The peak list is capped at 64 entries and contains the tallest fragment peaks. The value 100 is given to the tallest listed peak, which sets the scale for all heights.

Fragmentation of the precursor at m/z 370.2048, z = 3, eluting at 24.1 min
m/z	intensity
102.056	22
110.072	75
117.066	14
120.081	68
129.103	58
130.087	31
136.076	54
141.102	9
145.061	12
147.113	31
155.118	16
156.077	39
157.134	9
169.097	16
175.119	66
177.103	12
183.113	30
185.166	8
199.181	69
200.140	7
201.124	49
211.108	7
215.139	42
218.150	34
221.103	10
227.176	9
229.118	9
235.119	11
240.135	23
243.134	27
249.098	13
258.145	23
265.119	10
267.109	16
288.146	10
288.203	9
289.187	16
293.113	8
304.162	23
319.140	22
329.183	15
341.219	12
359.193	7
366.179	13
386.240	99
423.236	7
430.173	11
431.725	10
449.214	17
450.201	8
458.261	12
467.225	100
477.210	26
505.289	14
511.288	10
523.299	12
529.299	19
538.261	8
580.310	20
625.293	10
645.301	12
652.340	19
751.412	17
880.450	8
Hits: {"KETVAIYER": 0.99}
Modified residues: none
Elemental formula: C49H81N13O16
Monoisotopic mass: 1107.5924 Da
Share of listed intensity explained: 27%
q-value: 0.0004
Measured neutral mass: 1107.593 Da
Peak assignments: 175.119 is y1; 304.162 is y2; 467.225 is y3; 580.310 is y4; 258.145 is b2; 359.193 is b3; 458.261 is b4; 529.299 is b5; 449.214 is y3-H2O; 450.201 is y3-NH3; 240.135 is b2-H2O; 511.288 is b5-H2O; 102.056 is imm(E); 136.076 is imm(Y)
Further peaks fit a co-eluting peptide: LLEVEHPAAK (3+), giving 147.113 is y1; 218.150 is y2; 227.176 is b2; 289.187 is y3; 386.240 is y4; 523.299 is y5; 652.340 is y6; 751.412 is y7; 880.450 is y8

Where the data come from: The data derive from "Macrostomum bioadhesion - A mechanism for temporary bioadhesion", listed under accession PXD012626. Species sampled: Macrostomum lignano. Sample conditions: strain: DV1; material: tail tissue; extract: deglycosylated. Proteins were digested with trypsin. MS instrument: Q Exactive | fragmentation: HCD.